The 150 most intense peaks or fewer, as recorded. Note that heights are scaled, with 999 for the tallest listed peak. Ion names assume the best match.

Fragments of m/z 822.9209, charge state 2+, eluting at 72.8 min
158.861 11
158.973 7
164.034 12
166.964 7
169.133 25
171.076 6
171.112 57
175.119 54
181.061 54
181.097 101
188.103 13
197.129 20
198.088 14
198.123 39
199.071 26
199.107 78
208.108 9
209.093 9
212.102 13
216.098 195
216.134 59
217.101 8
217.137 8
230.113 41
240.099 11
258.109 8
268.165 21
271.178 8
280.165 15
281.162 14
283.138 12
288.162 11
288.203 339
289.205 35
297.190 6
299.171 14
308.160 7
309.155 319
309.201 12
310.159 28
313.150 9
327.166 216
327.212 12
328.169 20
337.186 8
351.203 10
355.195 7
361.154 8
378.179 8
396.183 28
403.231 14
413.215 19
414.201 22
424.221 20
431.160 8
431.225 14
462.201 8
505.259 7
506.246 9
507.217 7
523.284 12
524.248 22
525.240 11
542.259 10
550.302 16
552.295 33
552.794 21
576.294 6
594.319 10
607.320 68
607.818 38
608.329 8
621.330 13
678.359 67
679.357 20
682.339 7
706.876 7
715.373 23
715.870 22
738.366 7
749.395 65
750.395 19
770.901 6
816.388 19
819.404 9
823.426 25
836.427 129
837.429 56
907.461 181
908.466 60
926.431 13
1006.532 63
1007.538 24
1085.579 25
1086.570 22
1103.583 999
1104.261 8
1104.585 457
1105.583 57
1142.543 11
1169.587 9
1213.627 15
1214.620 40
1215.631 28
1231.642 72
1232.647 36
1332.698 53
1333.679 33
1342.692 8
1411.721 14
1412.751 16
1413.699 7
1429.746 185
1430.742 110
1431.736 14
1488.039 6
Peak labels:
mz,ion
169.133,PV-28 internal
171.112,VA internal
175.119,y(1)
181.097,PT-18 internal
188.103,a(2)
197.129,PV internal
198.088,b(2)-18
199.071,b(2)-17
199.107,PT internal
212.102,TQ-18 internal
216.098,b(2)
217.101,b(2) iso1
230.113,TQ internal
268.165,PVA internal
271.178,y(2)-17
288.203,y(2)
289.205,y(2) iso1
309.155,QPT-18 internal
310.159,QPT-18 internal iso1
313.150,b(3)
327.166,QPT internal
328.169,QPT internal iso1
355.195,PVAS internal
396.183,b(4)-18
403.231,y(3)
414.201,b(4)
424.221,PTQP internal
523.284,PTQPV internal
524.248,b(5)-18
542.259,b(5)
550.302,y(4)
552.295,y(11)^2
552.794,y(11)^2 iso1
607.320,y(12)-18^2
607.818,y(12)-18^2 iso1
621.330,y(5)
678.359,y(6)
679.357,y(6) iso1
715.373,y(14)^2
715.870,y(14)^2 iso1
749.395,y(7)
750.395,y(7) iso1
770.901,y(15)-17^2
819.404,y(8)-17
836.427,y(8)
837.429,y(8) iso1
907.461,y(9)
908.466,y(9) iso1
1006.532,y(10)
1007.538,y(10) iso1
1085.579,y(11)-18
1103.583,y(11)
1104.585,y(11) iso1
1105.583,y(11) iso2
1213.627,y(12)-18
1214.620,y(12)-17
1215.631,y(12)-17 iso1
1231.642,y(12)
1232.647,y(12) iso1
1332.698,y(13)
1411.721,y(14)-18
1429.746,y(14)
1430.742,y(14) iso1
1431.736,y(14) iso2
Peptide call: SQPTQPVASAGAFDLR, probability 0.99
Formula: C71H113N21O24
Monoisotopic mass: 1643.8267 Da
Mass error: +0.3 ppm
Backbone bonds with an ion: 14 of 15
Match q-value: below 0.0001
Source protein: Large ribosomal RNA subunit accumulation protein YceD (Rmet_2433, Q1LKL6)
Protein's organism: Cupriavidus metallidurans
Measured neutral mass: 1643.827 Da

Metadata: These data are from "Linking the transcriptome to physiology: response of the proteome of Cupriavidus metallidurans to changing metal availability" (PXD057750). The origin of the sample is Cupriavidus metallidurans CH34. The sample: medium: Tris-buffered mineral salt medium with sodium gluconate. Proteins were cut into peptides with trypsin. Recorded with HCD fragmentation (instrument: Orbitrap Exploris 480).